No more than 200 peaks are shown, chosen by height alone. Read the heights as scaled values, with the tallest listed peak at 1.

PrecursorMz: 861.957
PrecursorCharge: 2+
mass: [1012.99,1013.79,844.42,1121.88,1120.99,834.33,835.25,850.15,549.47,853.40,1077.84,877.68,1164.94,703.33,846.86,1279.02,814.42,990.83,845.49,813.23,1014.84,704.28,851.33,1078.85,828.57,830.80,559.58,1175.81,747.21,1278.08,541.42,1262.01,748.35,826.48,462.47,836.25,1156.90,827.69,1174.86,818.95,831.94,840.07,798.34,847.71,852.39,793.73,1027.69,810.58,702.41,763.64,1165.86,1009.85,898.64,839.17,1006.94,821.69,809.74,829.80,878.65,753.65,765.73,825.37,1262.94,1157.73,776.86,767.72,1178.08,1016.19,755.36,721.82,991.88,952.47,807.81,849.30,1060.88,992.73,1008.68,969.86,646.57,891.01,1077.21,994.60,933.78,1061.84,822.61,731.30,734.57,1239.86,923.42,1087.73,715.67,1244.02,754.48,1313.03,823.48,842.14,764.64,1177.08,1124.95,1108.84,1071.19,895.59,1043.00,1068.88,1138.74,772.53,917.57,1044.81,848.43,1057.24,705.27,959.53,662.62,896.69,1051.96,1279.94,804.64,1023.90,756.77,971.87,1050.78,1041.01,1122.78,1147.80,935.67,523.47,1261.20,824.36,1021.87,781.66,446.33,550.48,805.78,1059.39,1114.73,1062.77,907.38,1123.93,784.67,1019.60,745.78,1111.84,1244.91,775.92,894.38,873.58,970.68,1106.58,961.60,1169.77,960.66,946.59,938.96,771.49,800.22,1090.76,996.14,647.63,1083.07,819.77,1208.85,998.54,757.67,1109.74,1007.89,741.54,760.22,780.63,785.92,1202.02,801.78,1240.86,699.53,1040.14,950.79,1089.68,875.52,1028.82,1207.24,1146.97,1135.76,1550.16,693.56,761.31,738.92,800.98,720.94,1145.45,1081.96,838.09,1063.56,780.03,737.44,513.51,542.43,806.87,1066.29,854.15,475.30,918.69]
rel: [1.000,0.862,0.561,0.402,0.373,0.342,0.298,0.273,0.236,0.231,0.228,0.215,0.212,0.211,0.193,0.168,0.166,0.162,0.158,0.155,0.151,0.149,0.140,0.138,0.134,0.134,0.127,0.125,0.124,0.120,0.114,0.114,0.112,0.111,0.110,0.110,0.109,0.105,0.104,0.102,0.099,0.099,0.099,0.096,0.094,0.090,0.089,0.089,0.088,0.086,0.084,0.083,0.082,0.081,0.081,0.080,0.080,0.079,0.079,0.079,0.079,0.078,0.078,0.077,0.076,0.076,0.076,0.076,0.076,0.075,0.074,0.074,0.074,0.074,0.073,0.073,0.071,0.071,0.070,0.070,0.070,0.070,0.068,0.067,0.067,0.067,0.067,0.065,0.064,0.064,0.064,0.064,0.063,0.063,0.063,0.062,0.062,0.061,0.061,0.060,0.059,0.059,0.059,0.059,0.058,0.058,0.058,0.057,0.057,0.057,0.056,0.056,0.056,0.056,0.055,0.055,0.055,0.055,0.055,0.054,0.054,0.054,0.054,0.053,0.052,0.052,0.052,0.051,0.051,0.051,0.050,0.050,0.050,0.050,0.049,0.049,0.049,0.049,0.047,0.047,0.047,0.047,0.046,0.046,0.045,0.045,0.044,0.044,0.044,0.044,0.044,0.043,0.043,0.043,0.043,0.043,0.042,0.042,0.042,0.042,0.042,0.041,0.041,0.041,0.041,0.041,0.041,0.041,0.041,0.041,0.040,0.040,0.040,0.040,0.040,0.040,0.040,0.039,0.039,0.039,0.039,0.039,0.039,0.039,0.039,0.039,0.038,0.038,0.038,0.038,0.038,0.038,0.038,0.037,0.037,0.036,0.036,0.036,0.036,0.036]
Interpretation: GAM[Oxidation]AVLSSLNTLSSTVR
How sure: near certain, 99%
PTMs: oxidation on M3 | Molecular formula: C71H127N21O26S | Theoretical neutral mass: 1721.8982 Da | Intensity explained: 17%
Peak annotations:
462.47 y4
541.42 b6-H2O
542.43 b6-H2O 13C
549.47 y5
550.48 y5 13C
559.58 b6
646.57 b7
662.62 y6
763.64 y7
798.34 y15++
828.57 b9-H2O
853.40 precursor-H2O++
877.68 y8
878.65 y8 13C
990.83 y9
991.88 y9 13C
1077.84 y10
1078.85 y10 13C
1156.90 b12-H2O
1164.94 y11
1165.86 y11 13C
1174.86 b12
1262.01 b13
1262.94 b13 13C
1278.08 y12

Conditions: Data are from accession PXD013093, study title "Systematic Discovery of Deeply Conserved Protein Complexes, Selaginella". Sampled organism(s): Selaginella moellendorffii. Conditions of this sample: run type: fraction series; material: green tissue; extract: native protein extract, size exclusion chromatography; fraction: SEC fraction 06. For digestion, trypsin was used. Instrument used: Orbitrap Fusion Lumos. Fragment tolerance: 0.5 m/z.